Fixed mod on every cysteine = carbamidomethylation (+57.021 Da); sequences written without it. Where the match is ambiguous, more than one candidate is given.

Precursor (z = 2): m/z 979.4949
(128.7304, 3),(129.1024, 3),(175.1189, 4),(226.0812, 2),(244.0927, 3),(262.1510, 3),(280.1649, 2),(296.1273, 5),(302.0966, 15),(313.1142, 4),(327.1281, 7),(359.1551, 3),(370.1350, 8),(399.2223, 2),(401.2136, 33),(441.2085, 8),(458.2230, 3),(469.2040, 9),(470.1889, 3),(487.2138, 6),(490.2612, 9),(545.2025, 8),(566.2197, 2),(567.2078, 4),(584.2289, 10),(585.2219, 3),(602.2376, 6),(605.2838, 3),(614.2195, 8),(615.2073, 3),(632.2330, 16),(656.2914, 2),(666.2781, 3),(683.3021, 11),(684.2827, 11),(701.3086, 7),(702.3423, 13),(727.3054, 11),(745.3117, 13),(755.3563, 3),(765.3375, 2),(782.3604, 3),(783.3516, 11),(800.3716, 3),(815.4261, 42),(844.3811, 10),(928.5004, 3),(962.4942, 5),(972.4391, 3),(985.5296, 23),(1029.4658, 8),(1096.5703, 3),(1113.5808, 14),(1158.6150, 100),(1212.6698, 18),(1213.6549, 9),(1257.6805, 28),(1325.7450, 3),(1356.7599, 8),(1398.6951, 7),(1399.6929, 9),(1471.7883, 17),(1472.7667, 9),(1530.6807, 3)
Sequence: ENSGVDVVPVFISVDPER 0.99
Elemental formula: C86H136N22O30 | Calculated monoisotopic mass: 1956.9793 Da | Matched intensity: 57% | Cleavages seen: 10 of 17 | Precursor neutral mass: 1956.975 Da | Residues the ladder does not order: E1-N2, S3-V5, P9-V10, S13-D15, P16-E17
Assigned peaks: 1158.6150 y10+, 815.4261 y7+, 401.2136 y3+, 1257.6805 y11+, 1471.7883 y13+, 702.3423 y6+, 683.3021 b7-H2O+, 783.3516 b8-NH3+, 684.2827 b7-NH3+, 584.2289 b6-H2O+, 469.2040 b5-H2O+, 370.1350 b4-H2O+, 1356.7599 y12+, 701.3086 b7+, 602.2376 b6+, 487.2138 b5+, 962.4942 y8+, 175.1189 y1+, 313.1142 b3-H2O+, 470.1889 b5-NH3+, 800.3716 b8+, 782.3604 b8-H2O+, 244.0927 b2+, 359.1551 internal-SGVD, 226.0812 b2-H2O+

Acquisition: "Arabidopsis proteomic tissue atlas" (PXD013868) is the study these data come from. Sample species: Arabidopsis thaliana. The sample: strain: Columbia-0; genotype: wild type. Cleavage enzyme: trypsin. Setup: Q Exactive HF, HCD.